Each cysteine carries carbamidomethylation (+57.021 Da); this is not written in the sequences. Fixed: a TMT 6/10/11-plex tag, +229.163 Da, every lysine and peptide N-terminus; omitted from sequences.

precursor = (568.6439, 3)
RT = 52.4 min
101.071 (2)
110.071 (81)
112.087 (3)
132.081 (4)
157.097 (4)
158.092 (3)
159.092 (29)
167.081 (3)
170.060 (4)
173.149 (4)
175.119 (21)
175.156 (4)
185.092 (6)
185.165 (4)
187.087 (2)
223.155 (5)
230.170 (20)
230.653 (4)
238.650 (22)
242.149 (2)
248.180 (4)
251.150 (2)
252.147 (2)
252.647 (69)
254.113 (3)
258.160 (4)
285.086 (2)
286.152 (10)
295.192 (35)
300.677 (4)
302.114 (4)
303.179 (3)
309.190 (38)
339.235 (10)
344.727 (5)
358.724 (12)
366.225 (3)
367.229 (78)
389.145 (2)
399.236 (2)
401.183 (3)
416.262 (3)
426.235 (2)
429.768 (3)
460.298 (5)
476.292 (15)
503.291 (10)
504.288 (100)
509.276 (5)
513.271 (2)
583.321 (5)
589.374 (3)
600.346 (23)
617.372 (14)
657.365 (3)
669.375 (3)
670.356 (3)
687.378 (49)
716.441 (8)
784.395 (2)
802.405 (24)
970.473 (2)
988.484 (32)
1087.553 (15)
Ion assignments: 504.288 b2, 110.071 immonium H, 367.229 b1, 252.647 b2^2, 687.378 y6, 309.190 b3^2, 988.484 y8, 159.092 immonium W, 802.405 y7, 600.346 y5, 175.119 y1, 230.170 intact tag, 1087.553 y9, 476.292 a2, 617.372 b3, 358.724 b4^2, 339.235 a1, 286.152 y2-NH3, 503.291 y4, 716.441 b4, 185.092 int SP, 583.321 y5-NH3, 509.276 b6^2, 223.155 int HI-CO, 300.677 y5^2, 157.097 int SP-CO, 302.114 int WD, 303.179 y2, 670.356 y6-NH3, 112.087 immonium R-NH3, 158.092 y1-NH3, 589.374 a3, 401.183 int VWD, 416.262 y3, 167.081 int SP-H2O, 399.236 y3-NH3, 242.149 int LQ, 426.235 int PSLQ, 389.145 int WDS, 970.473 y8-H2O, 784.395 y7-H2O, 101.071 immonium Q, 252.147 y4^2, 251.150 int HI
Proposed peptide: HHIVWDSPSLQR 0.99
Modified residues: only the fixed ones; Formula: C74[13C]4H119N22[15N]O20; Theoretical neutral mass: 1702.9106 Da; Matched intensity: 86%; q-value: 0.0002; Protein: Complement C3 (C3, A0A8C0NYP3); Protein positions: 1359-1370; Protein's organism: Canis lupus; Observed mass: 1702.910 Da

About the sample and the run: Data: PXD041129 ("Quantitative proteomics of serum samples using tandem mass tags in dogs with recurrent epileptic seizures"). Sample organism: Canis lupus. Serum proteomes of dogs were compared across four groups: healthy controls, idiopathic epilepsy with antiepileptic medication, idiopathic epilepsy without medication, and structural epilepsy. Samples were labeled with TMT six-plex and pooled with an internal standard. Recorded for this sample: material: serum. Protein digestion was performed with trypsin. Instrument for these spectra: Q Exactive.